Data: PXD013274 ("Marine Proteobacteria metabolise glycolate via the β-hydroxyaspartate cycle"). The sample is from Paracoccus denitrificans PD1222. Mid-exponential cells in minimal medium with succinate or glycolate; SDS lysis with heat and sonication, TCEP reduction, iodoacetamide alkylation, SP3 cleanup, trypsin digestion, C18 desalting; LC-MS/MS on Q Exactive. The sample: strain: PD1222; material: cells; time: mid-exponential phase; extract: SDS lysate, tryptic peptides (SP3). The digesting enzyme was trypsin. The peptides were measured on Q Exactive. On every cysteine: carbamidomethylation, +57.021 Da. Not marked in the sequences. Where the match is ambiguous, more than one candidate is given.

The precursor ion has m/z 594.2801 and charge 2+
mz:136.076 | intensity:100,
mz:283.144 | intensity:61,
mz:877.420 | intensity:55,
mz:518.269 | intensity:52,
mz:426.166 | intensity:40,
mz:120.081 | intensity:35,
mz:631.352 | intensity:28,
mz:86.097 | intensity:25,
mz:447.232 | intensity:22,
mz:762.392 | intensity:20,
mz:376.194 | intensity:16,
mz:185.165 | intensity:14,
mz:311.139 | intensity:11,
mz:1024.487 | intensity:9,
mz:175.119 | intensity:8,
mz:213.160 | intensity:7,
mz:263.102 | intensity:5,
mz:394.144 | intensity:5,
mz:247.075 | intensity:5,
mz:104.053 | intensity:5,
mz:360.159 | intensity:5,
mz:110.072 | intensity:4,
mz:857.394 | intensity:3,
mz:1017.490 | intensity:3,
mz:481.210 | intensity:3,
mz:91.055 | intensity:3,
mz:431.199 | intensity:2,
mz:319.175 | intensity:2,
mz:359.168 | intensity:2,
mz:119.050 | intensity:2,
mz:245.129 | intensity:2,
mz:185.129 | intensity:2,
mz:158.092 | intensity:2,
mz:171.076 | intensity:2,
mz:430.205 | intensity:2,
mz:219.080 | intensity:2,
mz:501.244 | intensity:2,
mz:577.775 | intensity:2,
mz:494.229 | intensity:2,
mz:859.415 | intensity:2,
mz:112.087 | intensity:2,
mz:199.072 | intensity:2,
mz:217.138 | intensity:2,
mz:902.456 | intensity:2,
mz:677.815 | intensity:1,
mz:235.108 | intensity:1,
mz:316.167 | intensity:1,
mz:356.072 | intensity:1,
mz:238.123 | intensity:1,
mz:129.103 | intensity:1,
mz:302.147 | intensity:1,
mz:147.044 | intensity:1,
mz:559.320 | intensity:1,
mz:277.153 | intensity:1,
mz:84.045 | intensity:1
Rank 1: YFDMLAAGGSR
ID confidence: 0.99
Other possibilities: none found
PTMs: none
Precursor error: +1.3 ppm
Matched intensity: 89%
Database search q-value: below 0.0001
Taxon: Paracoccus denitrificans
Observed mass: 1186.546 Da
Order not shown by the fragments: G9-S10
Matched peaks:
- 175.119: y1
- 319.175: y3
- 376.194: y4
- 447.232: y5
- 518.269: y6
- 631.352: y7
- 762.392: y8
- 877.420: y9
- 1024.487: y10
- 311.139: b2
- 426.166: b3
- 158.092: y1-NH3
- 302.147: y3-NH3
- 359.168: y4-NH3
- 430.205: y5-NH3
- 501.244: y6-NH3
- 859.415: y9-H2O
- 283.144: a2
- 185.129: internal LA
- 219.080: internal DM-CO
- 235.108: internal FD-CO
- 247.075: internal DM
- 263.102: internal FD
- 316.167: internal MLA
- 360.159: internal DML
- 394.144: internal FDM
- 431.199: internal DMLA
- 86.097: imm L/I
- 104.053: imm M
- 112.087: imm R-NH3
- 120.081: imm F
- 136.076: imm Y